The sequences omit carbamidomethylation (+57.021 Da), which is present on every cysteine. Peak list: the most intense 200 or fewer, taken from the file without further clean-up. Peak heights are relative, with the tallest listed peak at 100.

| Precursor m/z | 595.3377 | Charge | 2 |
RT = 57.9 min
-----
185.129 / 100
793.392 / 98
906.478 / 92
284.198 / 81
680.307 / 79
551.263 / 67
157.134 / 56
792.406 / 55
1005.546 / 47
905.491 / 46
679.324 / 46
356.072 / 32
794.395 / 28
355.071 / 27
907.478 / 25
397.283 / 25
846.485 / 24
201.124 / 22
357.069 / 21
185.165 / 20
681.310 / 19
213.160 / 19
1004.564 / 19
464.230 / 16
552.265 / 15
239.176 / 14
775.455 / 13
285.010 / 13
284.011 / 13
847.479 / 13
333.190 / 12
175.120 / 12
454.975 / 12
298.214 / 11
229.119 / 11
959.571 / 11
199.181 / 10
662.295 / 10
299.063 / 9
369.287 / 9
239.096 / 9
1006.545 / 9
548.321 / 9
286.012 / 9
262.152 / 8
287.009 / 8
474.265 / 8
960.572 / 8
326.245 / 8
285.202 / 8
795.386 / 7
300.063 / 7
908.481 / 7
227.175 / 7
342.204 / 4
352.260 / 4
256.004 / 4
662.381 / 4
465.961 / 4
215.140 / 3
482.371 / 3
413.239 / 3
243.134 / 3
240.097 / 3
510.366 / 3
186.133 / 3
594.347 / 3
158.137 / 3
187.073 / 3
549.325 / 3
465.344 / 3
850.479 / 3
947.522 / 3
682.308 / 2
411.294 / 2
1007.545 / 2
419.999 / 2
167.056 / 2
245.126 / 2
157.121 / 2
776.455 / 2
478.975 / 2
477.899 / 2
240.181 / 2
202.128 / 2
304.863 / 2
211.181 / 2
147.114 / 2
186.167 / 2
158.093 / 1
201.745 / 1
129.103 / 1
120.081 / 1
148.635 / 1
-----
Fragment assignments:
b2 185.129
y7 793.392
y8 906.478
b3 284.198
y6 680.307
y5 551.263
a2 157.134
y9 1005.546
y7 iso1 794.395
y8 iso1 907.478
b4 397.283
int. LV-28 185.165
y6 iso1 681.310
int. LV 213.160
y4 464.230
y5 iso1 552.265
y3 333.190
y1 175.120
int. LL-28 199.181
y6-18 662.295
a4 369.287
y9 iso1 1006.545
y2 262.152
int. LVL 326.245
b3 iso1 285.202
y8 iso2 908.481
int. LL 227.175
int. LQ(deam)-28 215.140
a5 482.371
int. LQ(deam) 243.134
b5 510.366
b2 iso1 186.133
a2 iso1 158.137
y6 iso2 682.308
y9 iso2 1007.545
y2-17 245.126
int. LV-28 iso1 186.167
y1-17 158.093
Call: ALVLLQ(deam)SMASR (99%)
Mods: deamidation on Q6 | Molecular formula: C51H92N14O16S | Precursor error: +6.0 ppm | Cleavages seen: 9 of 10 | Neutral mass: 1188.661 Da

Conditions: Sample organism: Homo sapiens. The protein sample was treated with trypsin for digestion. Fragmentation type: HCD.